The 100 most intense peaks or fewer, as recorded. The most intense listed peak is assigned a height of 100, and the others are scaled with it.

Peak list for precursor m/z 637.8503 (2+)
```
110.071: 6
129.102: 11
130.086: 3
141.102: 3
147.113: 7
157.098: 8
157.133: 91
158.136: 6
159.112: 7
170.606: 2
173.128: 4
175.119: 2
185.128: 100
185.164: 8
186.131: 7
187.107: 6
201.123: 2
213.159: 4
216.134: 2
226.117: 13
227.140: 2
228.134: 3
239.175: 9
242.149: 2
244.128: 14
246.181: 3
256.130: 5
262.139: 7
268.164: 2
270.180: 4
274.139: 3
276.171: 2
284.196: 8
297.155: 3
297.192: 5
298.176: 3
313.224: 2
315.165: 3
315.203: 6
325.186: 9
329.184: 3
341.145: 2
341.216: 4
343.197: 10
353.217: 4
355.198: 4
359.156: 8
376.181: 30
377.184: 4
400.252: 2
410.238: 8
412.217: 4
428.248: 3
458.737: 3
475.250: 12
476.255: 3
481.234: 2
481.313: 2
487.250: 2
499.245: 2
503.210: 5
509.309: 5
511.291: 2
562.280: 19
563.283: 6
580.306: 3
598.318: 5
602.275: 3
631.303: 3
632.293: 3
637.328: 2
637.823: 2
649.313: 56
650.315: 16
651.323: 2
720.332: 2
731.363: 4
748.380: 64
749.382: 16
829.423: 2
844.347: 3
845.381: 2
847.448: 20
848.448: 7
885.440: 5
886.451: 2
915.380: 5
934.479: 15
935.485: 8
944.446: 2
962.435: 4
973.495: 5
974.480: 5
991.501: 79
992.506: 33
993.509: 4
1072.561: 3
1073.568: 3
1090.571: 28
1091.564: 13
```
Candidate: ALVGSVVSSVNDK (confidence 99%)
Formula: C54H95N15O20
Theoretical neutral mass: 1273.6878 Da
Mass error: -1.4 ppm
Bonds covered: 11 of 12
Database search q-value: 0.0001
Measured neutral mass: 1273.686 Da
Peak identities: 129.102 [y1-H2O] | 130.086 [y1-NH3] | 147.113 [y1] | 157.098 [int. VG] | 157.133 [a2] | 158.136 [a2 isotope] | 159.112 [int. SV-CO] | 185.128 [b2] | 185.164 [int. LV-CO] | 186.131 [b2 isotope] | 187.107 [int. SV] | 213.159 [int. LV] | 244.128 [y2-H2O] | 256.130 [int. VSS-H2O] | 262.139 [y2] | 270.180 [int. LVG] | 274.139 [int. VSS] | 284.196 [b3] | 313.224 [a4] | 341.216 [b4] | 343.197 [int. VGSV] | 359.156 [y3-NH3] | 376.181 [y3] | 377.184 [y3 isotope] | 400.252 [a5] | 410.238 [b5-H2O] | 428.248 [b5] | 458.737 [y9-H2O^2] | 475.250 [y4] | 476.255 [y4 isotope] | 487.250 [y10-H2O^2] | 509.309 [b6-H2O] | 562.280 [y5] | 563.283 [y5 isotope] | 631.303 [y6-H2O] | 649.313 [y6] | 650.315 [y6 isotope] | 651.323 [y6 2nd isotope] | 748.380 [y7] | 749.382 [y7 isotope] | 847.448 [y8] | 848.448 [y8 isotope] | 934.479 [y9] | 935.485 [y9 isotope] | 973.495 [y10-H2O] | 974.480 [y10-NH3] | 991.501 [y10] | 992.506 [y10 isotope] | 993.509 [y10 2nd isotope] | 1072.561 [y11-H2O] | 1073.568 [y11-H2O isotope] | 1090.571 [y11]

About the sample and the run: The digestion used trypsin. Acquisition details: instrument Orbitrap Exploris 480, fragmentation HCD.